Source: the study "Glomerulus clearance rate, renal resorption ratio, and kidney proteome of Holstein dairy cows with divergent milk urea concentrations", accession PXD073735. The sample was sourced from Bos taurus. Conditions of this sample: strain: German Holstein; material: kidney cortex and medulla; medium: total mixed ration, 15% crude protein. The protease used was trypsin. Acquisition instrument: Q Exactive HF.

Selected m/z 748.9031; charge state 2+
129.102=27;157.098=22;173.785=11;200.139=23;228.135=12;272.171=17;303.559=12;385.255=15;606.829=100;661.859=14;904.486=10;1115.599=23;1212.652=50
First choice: GVQPPNFSWVLPR 0.99
Modified residues: none
Chemical formula: C71H105N19O17
Precursor mass error: -1.3 ppm
Intensity explained: 90%
Bonds covered: 5 of 12
Species: Bos taurus
Measured neutral mass: 1495.792 Da
Residues whose order the peaks leave open: G1-V2, P5-V10, P12-R13
Fragment ions: 272.171 (y2); 385.255 (y3); 1115.599 (y9); 1212.652 (y10); 606.829 (y10++); 157.098 (b2); 661.859 (y11-H2O++); 129.102 (a2); 200.139 (internal VQ-CO); 228.135 (internal VQ)